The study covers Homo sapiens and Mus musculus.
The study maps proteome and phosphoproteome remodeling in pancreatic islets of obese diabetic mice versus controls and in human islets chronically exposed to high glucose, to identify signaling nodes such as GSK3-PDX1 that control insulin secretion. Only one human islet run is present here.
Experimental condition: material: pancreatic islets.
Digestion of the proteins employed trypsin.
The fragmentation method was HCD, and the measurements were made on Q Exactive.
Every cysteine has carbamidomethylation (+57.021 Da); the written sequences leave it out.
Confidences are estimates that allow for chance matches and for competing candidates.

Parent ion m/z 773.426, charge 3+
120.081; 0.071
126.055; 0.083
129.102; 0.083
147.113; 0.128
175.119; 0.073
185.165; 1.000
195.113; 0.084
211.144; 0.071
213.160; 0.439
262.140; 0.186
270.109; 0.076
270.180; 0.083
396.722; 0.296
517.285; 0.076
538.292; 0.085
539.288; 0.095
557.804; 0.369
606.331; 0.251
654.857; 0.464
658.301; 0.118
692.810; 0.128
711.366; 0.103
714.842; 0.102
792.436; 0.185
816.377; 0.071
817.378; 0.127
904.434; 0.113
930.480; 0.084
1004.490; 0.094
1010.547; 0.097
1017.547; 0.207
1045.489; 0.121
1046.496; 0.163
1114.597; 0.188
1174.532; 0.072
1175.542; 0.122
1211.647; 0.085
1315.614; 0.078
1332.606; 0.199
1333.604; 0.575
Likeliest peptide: EGTLTQVPLAPPPPGAPPSPAPAR
Posterior probability: 90%
Alternative assignments: n/a
PTMs: none
Theoretical neutral mass: 2317.2430 Da
Bonds covered: 6 of 23
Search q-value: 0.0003
From protein: Protein PRRC2A (PRRC2A, P48634)
Taxon: Homo sapiens
Order not shown by the fragments: E1-A10, P14-A16, P17-A23
Labelled peaks: y1 at 175.119 | b3-H2O at 270.109 | y8²⁺ at 396.722 | y12²⁺ at 557.804 | y13²⁺ at 606.331 | y14²⁺ at 654.857 | b7-H2O at 711.366 | y8 at 792.436 | b10 at 1010.547 | y11 at 1017.547 | y12 at 1114.597 | y13 at 1211.647